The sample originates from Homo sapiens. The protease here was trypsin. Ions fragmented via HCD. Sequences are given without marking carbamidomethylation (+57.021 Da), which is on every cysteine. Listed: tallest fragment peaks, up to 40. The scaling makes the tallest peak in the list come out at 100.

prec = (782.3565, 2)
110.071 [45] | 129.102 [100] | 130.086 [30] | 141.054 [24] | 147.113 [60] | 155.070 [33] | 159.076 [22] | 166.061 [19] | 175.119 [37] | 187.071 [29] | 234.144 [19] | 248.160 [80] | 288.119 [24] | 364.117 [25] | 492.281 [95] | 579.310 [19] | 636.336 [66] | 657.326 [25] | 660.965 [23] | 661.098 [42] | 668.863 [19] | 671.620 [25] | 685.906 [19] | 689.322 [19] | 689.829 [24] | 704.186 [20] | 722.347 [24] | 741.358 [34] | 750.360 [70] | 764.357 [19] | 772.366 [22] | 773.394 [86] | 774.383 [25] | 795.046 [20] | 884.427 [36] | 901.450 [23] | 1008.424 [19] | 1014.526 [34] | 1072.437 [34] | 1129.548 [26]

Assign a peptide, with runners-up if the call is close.
GETM(+15.99)DLQHGSPFTK
Estimated confidence: confident, 99%
Also possible: none found

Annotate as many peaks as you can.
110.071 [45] [imm H] | 129.102 [100] [y1-H2O] | 130.086 [30] [y1-NH3] | 141.054 [24] [unassigned] | 147.113 [60] [y1] | 155.070 [33] [unassigned] | 159.076 [22] [a2] | 166.061 [19] [unassigned] | 175.119 [37] [unassigned] | 187.071 [29] [b2] | 234.144 [19] [unassigned] | 248.160 [80] [y2] | 288.119 [24] [b3] | 364.117 [25] [internal TM(+15.99)D] | 492.281 [95] [y4] | 579.310 [19] [y5] | 636.336 [66] [y6] | 657.326 [25] [y12-CH4SO++] | 660.965 [23] [unassigned] | 661.098 [42] [unassigned] | 668.863 [19] [unassigned] | 671.620 [25] [unassigned] | 685.906 [19] [unassigned] | 689.322 [19] [y12++] | 689.829 [24] [y12++ isotope] | 704.186 [20] [unassigned] | 722.347 [24] [unassigned] | 741.358 [34] [unassigned] | 750.360 [70] [parent-CH4SO++] | 764.357 [19] [unassigned] | 772.366 [22] [unassigned] | 773.394 [86] [y7] | 774.383 [25] [unassigned] | 795.046 [20] [unassigned] | 884.427 [36] [y8-NH3] | 901.450 [23] [y8] | 1008.424 [19] [unassigned] | 1014.526 [34] [y9] | 1072.437 [34] [b10] | 1129.548 [26] [y10]

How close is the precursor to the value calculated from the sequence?
Theoretical m/z = 782.3590, thus error = -3.2 ppm.